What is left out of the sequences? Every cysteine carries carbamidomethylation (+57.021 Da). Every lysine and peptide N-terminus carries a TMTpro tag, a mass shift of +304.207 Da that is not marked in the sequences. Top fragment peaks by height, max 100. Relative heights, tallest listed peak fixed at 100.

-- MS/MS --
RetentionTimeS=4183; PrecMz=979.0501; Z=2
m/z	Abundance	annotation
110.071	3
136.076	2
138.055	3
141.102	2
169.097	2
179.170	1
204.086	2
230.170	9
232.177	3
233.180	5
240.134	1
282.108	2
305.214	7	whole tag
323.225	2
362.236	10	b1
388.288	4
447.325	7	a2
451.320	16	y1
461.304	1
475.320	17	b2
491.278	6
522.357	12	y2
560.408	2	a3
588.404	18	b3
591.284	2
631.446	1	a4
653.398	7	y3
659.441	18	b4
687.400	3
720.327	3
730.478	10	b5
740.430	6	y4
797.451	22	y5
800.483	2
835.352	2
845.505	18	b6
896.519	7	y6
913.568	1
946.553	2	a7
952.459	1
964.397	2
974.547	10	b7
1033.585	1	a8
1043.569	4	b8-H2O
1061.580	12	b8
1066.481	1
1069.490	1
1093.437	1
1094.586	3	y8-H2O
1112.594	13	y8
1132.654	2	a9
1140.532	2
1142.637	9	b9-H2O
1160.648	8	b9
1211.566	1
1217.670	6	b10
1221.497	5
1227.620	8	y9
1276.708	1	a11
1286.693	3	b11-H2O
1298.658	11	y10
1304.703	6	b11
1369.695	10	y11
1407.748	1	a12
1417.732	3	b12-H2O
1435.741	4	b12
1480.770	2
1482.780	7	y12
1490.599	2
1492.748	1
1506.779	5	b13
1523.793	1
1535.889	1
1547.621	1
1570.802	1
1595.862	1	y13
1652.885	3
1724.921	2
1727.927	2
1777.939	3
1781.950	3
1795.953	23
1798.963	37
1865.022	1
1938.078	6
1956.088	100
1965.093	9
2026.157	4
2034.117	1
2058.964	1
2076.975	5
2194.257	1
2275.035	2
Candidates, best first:
- GILAADESVGSMAK (near certain, 99%)
Chemical formula: C72[13C]14H147N17[15N]4O27S
Intensity explained: 52%
Backbone bonds with an ion: 13 of 13
Protein's organism: Rattus norvegicus
Measured neutral mass: 1956.086 Da

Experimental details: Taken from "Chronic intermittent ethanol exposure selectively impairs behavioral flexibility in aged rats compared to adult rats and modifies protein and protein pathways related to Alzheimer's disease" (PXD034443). Organism of origin: Rattus norvegicus. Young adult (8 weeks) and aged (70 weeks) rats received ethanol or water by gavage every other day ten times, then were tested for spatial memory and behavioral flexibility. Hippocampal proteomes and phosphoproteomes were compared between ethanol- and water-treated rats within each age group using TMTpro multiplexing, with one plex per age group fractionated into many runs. The sample: material: hippocampus; time: aged (70 weeks old at start); tmt mix: ethanol gavage and water gavage rats; fraction: 17. The protease here was trypsin. The instrument used was Q Exactive HF.